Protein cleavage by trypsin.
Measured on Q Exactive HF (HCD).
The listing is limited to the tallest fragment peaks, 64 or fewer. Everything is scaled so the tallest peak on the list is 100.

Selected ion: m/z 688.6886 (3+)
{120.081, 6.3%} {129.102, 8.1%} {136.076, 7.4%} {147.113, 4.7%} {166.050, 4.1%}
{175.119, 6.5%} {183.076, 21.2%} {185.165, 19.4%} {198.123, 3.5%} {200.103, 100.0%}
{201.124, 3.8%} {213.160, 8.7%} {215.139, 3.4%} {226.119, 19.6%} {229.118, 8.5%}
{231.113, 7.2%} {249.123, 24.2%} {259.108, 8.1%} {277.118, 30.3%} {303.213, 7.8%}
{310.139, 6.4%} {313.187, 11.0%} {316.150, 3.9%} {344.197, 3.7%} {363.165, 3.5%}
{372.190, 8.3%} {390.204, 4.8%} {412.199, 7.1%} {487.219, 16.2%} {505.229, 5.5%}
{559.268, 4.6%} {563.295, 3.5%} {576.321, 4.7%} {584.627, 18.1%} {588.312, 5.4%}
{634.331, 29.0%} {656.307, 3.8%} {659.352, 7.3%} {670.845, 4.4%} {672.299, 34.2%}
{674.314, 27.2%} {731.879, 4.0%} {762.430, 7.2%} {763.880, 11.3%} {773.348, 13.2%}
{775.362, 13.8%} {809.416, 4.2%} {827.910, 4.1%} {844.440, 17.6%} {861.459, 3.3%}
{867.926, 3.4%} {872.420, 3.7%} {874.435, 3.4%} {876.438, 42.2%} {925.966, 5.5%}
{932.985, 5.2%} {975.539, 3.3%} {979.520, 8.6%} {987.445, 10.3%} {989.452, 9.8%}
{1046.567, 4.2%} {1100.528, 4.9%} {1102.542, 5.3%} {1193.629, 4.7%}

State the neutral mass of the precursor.
The value is 2063.044 Da, the product of (m/z − 1.00728) and 3.

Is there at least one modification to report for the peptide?
Yes. On the peptide: oxidation on M8.

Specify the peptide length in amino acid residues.
It contains 17 residues.

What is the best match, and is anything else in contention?
#1 AQIPQWFM(+15.99)ANVKPFSQR | secure

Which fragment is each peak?
200.103 b2
876.438 y14^2
634.331 y5
183.076 b2-NH3
584.627 y14^3
844.440 y14-CH4SO^2
763.880 y12^2
313.187 b3
762.430 y6
412.199 internal PQW
175.119 y1
120.081 imm(F)
588.312 y10-H2O^2
932.985 y15^2
390.204 y3
1193.629 y10
559.268 internal PQWF
670.845 y11^2
1046.567 y9
827.910 y13^2
731.879 y12-CH4SO^2
363.165 internal FSQ
867.926 y14-NH3^2
975.539 y8